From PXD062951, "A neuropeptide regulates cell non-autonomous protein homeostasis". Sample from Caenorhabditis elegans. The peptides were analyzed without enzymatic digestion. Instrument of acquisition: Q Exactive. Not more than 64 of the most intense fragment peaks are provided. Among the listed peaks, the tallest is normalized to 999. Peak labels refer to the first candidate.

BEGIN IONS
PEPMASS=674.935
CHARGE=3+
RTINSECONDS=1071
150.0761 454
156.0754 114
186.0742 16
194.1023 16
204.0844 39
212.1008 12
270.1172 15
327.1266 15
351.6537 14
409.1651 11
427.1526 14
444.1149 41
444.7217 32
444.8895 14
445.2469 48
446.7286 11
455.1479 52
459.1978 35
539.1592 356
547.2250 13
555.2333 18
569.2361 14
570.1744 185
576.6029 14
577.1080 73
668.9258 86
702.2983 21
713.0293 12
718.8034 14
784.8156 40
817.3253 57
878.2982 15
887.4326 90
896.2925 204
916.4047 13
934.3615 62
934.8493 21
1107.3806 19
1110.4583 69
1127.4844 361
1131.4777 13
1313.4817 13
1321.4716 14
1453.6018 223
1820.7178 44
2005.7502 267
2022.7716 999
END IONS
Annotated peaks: 2022.7716: precursor, 1127.4844: y10, 1453.6018: y13, 896.2925: b8, 570.1744: b5, 156.0754: y1, 668.9258: precursor-H2O^3+, 1110.4583: y10-NH3, 934.3615: b17^2+, 817.3253: y7, 455.1479: b4, 1820.7178: y16, 784.8156: y14^2+, 702.2983: y6, 1107.3806: b10, 327.1266: internal-DPN, 270.1172: y2, 1321.4716: b12, 351.6537: y6^2+, 427.1526: a4, 569.2361: y15^3+, 547.2250: y5-H2O, 409.1651: y7^2+
Suggested sequence: SDDHDPNDPNVDHTGHNH (99%)
PTMs: none; Elemental formula: C80H111N29O34; Explained intensity: 62%; Protein: Filaggrin-like (CELE_F40F8.5, H2L2A2); Taxon: Caenorhabditis elegans; Residues whose order the peaks leave open: S1-D2, P6-D8, P9-N10, H13-H16